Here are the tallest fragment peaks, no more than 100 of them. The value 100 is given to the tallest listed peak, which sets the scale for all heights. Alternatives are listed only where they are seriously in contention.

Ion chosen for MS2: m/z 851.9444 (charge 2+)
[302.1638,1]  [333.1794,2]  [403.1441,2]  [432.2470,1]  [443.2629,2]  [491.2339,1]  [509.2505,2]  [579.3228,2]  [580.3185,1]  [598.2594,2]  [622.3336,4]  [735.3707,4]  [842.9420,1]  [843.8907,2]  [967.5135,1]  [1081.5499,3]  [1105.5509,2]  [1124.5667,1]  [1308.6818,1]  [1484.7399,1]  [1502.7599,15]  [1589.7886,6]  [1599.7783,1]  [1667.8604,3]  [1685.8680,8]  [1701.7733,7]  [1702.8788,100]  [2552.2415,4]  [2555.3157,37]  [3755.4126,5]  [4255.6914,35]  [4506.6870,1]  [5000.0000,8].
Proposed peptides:
1. LSHGNINTSTVFVDAK, probability 99%
Mods: none | Molecular formula: C74H119N21O25 | Calculated mass: 1701.8686 Da | Error: +3.3 ppm | Cleavages seen: 9 of 15 | Protein: N-terminal kinase-like protein (EDS130_LOCUS18497, A0A813QAX9) | Precursor neutral mass: 1701.874 Da
Peak assignments: y3 at 333.1794, y4 at 432.2470, b5-H2O at 491.2339, b5 at 509.2505, y5 at 579.3228, b6 at 622.3336, parent-H2O^2+ at 842.9420, y9 at 967.5135, y10 at 1081.5499, b11 at 1124.5667, y12 at 1308.6818, y14-H2O at 1484.7399, y14 at 1502.7599, y15 at 1589.7886, parent at 1702.8788

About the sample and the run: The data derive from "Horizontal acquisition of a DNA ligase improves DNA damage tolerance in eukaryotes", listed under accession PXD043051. Source species: Adineta vaga. Recorded for this sample: material: whole animal soluble protein extract. Digest: trypsin. Instrument of acquisition: timsTOF Pro.